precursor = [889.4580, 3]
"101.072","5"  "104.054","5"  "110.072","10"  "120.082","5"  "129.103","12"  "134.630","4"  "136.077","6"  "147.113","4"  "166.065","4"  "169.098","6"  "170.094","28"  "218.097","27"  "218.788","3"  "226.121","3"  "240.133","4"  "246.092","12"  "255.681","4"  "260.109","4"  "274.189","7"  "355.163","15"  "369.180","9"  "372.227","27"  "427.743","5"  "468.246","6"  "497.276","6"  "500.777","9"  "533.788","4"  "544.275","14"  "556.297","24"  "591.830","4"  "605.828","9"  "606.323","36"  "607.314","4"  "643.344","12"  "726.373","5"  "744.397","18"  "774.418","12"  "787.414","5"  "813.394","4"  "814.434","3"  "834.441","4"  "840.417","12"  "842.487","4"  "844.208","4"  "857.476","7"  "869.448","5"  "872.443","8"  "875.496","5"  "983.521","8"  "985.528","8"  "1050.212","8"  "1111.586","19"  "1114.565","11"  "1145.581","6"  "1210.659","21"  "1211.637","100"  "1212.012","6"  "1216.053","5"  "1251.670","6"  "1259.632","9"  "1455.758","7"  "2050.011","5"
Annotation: 1211.637 (y11), 606.323 (y11++), 218.097 (a2), 372.227 (y3), 744.397 (y7), 355.163 (internal PEQ), 544.275 (y5), 129.103 (y1-H2O), 246.092 (b2), 643.344 (y6), 1114.565 (y10), 369.180 (internal PAAE), 985.528 (y9), 1455.758 (b13), 857.476 (y8), 468.246 (internal PEQI), 497.276 (internal PAAEK), 169.098 (internal PA), 726.373 (y7-H2O), 101.072 (immonium Q), 104.054 (immonium M), 120.082 (immonium F), 147.113 (y1), 226.121 (internal PQ)
Best candidate: NMPAAEKPFLEQVPEQITVGDPQK
Estimated probability: 90%
Modifications: none
Elemental formula: C118H188N30O38S
Calculated monoisotopic mass: 2665.3422 Da
Precursor error: +3.8 ppm
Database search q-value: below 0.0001
Protein: Glycolate oxidase iron-sulfur subunit (DEACI_0107, A0A8S0WKM8)
Species: Acididesulfobacillus acetoxydans
Neutral mass: 2665.352 Da
Residues the ladder does not order: N1-M2, P3-V13, G20-D21, P22-Q23

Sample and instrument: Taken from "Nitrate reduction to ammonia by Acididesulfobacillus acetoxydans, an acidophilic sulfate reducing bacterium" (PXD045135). The sample originates from Acididesulfobacillus acetoxydans. Recorded for this sample: strain: DSM 29876; material: cells; medium: anoxic basal medium with glycerol and yeast extract; time: mid-exponential phase; treatment: nitrate as electron acceptor (20 mM nitrate). Protease for the digest: trypsin. The instrument in this experiment was Orbitrap Exploris 480; ions were fragmented by HCD.